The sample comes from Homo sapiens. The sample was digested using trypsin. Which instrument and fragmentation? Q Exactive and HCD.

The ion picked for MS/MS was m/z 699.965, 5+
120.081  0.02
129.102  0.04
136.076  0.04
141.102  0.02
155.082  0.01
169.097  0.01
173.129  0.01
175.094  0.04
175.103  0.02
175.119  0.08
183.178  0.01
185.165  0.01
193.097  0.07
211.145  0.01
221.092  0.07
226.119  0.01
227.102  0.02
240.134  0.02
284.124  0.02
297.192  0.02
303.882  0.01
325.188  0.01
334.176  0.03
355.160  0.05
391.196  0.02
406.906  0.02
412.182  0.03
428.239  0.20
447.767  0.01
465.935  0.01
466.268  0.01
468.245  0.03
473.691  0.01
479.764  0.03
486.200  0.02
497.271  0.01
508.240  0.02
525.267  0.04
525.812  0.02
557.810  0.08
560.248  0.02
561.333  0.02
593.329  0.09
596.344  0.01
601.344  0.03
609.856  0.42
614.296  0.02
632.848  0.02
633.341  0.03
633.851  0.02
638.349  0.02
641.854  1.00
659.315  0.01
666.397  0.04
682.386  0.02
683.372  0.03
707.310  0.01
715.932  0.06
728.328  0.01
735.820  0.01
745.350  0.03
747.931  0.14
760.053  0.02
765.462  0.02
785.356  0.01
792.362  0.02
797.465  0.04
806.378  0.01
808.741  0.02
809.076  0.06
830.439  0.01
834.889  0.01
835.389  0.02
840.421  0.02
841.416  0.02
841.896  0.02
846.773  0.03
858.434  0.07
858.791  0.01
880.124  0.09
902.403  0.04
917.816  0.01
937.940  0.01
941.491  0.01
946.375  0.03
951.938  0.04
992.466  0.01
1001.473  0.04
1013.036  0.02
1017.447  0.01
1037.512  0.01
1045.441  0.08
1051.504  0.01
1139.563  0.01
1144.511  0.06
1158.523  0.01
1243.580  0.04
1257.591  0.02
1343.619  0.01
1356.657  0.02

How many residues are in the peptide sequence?
The peptide is 32 residues long.

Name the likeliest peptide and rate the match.
1. GYLGPEQLPDC(+57.02)LKGC(+57.02)DVVVIPAGVPRKPGM(+15.99)TR, probability 98%

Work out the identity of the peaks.
136.076 = immonium Y, 141.102 = internal PA-CO, 155.082 = internal GP, 169.097 = internal PA, 175.119 = y1, 193.097 = a2, 211.145 = internal LP, 221.092 = b2, 226.119 = internal PAG, 227.102 = internal PE, 284.124 = internal GPE, 325.188 = internal PAGV, 334.176 = b3, 355.160 = internal PEQ, 391.196 = b4, 412.182 = internal GPEQ, 428.239 = y12^3+, 447.767 = y8-CH4SO^2+, 465.935 = y13^3+, 466.268 = y13^3+ isotope, 468.245 = internal PEQL, 479.764 = y8^2+, 486.200 = internal LPDC(+57.02), 525.812 = y10-CH4SO^2+, 557.810 = y10^2+, 560.248 = y5-NH3, 561.333 = y11-CH4SO^2+, 593.329 = y11^2+, 609.856 = y12-CH4SO^2+, 614.296 = internal PDC(+57.02)LK, 632.848 = y12-H2O^2+, 633.341 = y12-NH3^2+, 641.854 = y12^2+, 715.932 = y14-CH4SO^2+, 728.328 = b7-NH3, 745.350 = b7, 747.931 = y14^2+, 765.462 = y15-CH4SO^2+, 797.465 = y15^2+, 830.439 = a8, 840.421 = b8-H2O, 858.434 = b8, 880.124 = y24^3+, 902.403 = b16^2+, 917.816 = y25^3+, 941.491 = y8-NH3, 951.938 = b17^2+, 992.466 = b18-H2O^2+, 1001.473 = b18^2+, 1013.036 = y19^2+, 1343.619 = b12

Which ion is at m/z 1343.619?
Peak m/z 1343.619 -> b12: the first 12 residues (GYLGPEQLPDCL), charge 1+.

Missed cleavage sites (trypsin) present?
Uncut after K13 and R26; total 2.